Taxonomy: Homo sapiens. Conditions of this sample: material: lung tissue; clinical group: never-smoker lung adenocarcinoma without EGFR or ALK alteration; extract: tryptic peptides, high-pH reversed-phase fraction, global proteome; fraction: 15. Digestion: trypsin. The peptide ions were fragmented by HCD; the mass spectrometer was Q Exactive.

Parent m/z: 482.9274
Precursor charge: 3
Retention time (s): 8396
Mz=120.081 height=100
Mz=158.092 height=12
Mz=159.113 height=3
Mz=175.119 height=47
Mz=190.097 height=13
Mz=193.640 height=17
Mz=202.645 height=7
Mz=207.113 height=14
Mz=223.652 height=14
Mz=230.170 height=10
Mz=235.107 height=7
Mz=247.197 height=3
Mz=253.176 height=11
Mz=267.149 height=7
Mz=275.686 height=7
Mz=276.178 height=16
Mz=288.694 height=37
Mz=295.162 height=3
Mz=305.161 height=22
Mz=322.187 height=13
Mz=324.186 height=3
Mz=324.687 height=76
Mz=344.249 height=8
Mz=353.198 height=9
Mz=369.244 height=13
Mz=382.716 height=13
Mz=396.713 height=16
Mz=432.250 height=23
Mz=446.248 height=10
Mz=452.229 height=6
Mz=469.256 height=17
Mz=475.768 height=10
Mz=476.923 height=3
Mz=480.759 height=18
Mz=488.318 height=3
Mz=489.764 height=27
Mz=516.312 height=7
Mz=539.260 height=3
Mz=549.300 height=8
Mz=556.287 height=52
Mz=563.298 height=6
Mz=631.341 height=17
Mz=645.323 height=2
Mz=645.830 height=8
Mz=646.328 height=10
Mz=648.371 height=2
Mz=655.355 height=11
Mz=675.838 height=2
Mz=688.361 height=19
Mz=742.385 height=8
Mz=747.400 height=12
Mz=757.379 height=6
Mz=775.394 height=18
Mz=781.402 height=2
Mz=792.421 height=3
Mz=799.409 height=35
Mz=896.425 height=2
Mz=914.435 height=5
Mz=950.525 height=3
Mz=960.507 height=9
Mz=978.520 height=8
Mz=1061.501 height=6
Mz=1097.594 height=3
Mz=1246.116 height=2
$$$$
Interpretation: [TMT6plex]-RFN[Deamidated]GSVSFFR
Match confidence: firm, 99%
Formula: C64[13C]4H100N17[15N]O17
Calculated mass: 1445.7618 Da
Precursor error: -1.0 ppm
Matched intensity: 72%
Bonds covered: 9 of 9
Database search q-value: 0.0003
Source protein: Microfibril-associated glycoprotein 4 (MFAP4, P55083)
Location: 85-94
Organism: Homo sapiens
Fragment annotation: 175.119 -> y1 | 322.187 -> y2 | 469.256 -> y3 | 556.287 -> y4 | 655.355 -> y5 | 742.385 -> y6 | 799.409 -> y7 | 914.435 -> y8 | 1061.501 -> y9 | 193.640 -> b1(2+) | 648.371 -> b3 | 324.687 -> b3(2+) | 353.198 -> b4(2+) | 792.421 -> b5 | 396.713 -> b5(2+) | 446.248 -> b6(2+) | 978.520 -> b7 | 489.764 -> b7(2+) | 563.298 -> b8(2+) | 158.092 -> y1-NH3 | 305.161 -> y2-NH3 | 452.229 -> y3-NH3 | 539.260 -> y4-NH3 | 781.402 -> y7-H2O | 896.425 -> y8-H2O | 516.312 -> b2-NH3 | 631.341 -> b3-NH3 | 688.361 -> b4-NH3 | 775.394 -> b5-NH3 | 960.507 -> b7-H2O | 480.759 -> b7-H2O(2+) | 950.525 -> a7 | 476.923 -> p-H2O(3+) | 207.113 -> SF-CO internal | 235.107 -> SF internal | 120.081 -> Imm-F | 230.170 -> whole tag